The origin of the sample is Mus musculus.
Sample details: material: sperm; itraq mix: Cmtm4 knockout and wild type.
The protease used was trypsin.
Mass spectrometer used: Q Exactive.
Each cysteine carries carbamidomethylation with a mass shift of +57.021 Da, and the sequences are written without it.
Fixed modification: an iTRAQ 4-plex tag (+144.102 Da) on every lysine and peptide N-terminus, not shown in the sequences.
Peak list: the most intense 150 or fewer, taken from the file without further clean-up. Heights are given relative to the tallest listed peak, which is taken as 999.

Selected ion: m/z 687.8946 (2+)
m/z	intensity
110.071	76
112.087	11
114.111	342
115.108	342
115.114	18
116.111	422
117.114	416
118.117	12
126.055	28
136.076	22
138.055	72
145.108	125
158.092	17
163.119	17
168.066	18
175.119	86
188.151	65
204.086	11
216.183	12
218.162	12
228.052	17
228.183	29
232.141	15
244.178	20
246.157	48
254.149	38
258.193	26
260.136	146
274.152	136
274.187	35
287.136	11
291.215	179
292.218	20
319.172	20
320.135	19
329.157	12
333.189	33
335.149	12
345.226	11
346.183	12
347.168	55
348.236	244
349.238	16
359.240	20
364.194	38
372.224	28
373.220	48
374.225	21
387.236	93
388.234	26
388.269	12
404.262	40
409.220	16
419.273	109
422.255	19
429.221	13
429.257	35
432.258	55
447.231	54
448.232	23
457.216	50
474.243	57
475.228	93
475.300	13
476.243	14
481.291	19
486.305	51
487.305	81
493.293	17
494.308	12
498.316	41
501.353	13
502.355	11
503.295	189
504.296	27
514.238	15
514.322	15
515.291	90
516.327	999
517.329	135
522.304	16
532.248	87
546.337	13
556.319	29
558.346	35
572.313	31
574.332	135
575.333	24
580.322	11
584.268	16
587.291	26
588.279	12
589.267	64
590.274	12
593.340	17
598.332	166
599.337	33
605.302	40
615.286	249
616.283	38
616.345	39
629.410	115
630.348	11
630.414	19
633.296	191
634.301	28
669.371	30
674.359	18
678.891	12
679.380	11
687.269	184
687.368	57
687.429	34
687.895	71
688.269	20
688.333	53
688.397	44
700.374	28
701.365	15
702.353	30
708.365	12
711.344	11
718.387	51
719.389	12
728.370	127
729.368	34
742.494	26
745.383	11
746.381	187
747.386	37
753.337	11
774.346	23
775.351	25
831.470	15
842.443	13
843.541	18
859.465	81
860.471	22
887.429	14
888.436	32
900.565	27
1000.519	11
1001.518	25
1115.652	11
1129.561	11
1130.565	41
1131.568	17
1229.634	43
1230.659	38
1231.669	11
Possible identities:
- DSQGTLIPAGK | 0.99
Modified residues: only the fixed ones; Molecular formula: C54[13C]6H103N15[15N]2O19; Matched intensity: 61%; Bond coverage: 10 of 10; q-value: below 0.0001
Assignments: 291.215 -> y1 | 348.236 -> y2 | 419.273 -> y3 | 516.327 -> y4 | 629.410 -> y5 | 742.494 -> y6 | 843.541 -> y7 | 900.565 -> y8 | 1115.652 -> y10 | 260.136 -> b1 | 347.168 -> b2 | 475.228 -> b3 | 532.248 -> b4 | 633.296 -> b5 | 746.381 -> b6 | 859.465 -> b7 | 274.187 -> y1-17 | 498.316 -> y4-18 | 329.157 -> b2-18 | 457.216 -> b3-18 | 514.238 -> b4-18 | 615.286 -> b5-18 | 728.370 -> b6-18 | 842.443 -> b7-17 | 232.141 -> a1 | 319.172 -> a2 | 447.231 -> a3 | 605.302 -> a5 | 718.387 -> a6 | 831.470 -> a7 | 678.891 -> prec-18^2+ | 679.380 -> prec-17^2+ | 687.895 -> prec^2+ | 287.136 -> internal-QGT | 145.108 -> cleaved tag | 114.111 -> tag reporter | 115.108 -> tag reporter | 115.114 -> tag reporter | 116.111 -> tag reporter | 117.114 -> tag reporter | 118.117 -> tag reporter M+1 | 292.218 -> y1 M+1 | 349.238 -> y2 M+1 | 448.232 -> a3 M+1 | 517.329 -> y4 M+1 | 630.414 -> y5 M+1 | 634.301 -> b5 M+1 | 688.397 -> prec^2+ M+1 | 719.389 -> a6 M+1 | 729.368 -> b6-18 M+1 | 747.386 -> b6 M+1 | 860.471 -> b7 M+1